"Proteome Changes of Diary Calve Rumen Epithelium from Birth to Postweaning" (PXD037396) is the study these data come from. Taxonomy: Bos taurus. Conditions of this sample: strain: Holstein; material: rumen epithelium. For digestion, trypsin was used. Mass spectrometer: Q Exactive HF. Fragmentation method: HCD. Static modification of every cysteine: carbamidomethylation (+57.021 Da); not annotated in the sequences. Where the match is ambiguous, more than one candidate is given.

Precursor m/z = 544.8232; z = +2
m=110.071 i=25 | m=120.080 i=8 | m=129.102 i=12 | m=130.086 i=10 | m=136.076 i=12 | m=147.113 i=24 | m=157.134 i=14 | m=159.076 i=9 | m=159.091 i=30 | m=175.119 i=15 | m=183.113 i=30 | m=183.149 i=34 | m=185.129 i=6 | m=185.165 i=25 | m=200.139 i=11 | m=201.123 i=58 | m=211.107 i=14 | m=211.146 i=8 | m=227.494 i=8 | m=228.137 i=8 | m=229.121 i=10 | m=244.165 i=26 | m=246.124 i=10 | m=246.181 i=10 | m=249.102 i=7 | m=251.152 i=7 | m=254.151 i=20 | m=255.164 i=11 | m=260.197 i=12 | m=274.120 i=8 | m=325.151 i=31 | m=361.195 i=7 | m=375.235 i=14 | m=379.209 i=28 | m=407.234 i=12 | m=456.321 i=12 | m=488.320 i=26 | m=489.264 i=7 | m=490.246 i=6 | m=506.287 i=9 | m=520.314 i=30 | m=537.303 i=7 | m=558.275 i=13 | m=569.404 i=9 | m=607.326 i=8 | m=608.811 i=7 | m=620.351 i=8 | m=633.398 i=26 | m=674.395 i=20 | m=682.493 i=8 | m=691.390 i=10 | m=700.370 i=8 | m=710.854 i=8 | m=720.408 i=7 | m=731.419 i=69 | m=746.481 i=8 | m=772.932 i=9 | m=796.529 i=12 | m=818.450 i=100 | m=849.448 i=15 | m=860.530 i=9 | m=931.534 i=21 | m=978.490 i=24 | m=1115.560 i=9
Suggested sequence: EVNLILM(ox)LK
Probability: 0.99
Intensity explained: 27%; Bond coverage: 7 of 8; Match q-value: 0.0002; Protein's organism: Bos taurus; Order not fixed by the main ion series: E1-V2
Assignments: y1 = 147.113, y2 = 260.197, y3 = 407.234, y4 = 520.314, y5 = 633.398, y6 = 746.481, y7 = 860.530, b2 = 229.121, y1-H2O = 129.102, y1-NH3 = 130.086, y4-CH4SO = 456.321, y5-CH4SO = 569.404, y7-CH4SO = 796.529, b2-H2O = 211.107, b3-H2O = 325.151, a2 = 201.123
Probable second peptide in the scan: GTLSGWILSR [z=2] - b2 = 159.076, y1 = 175.119, y3 = 375.235, y4 = 488.320, y5 = 674.395, y6 = 731.419, y7 = 818.450, y8 = 931.534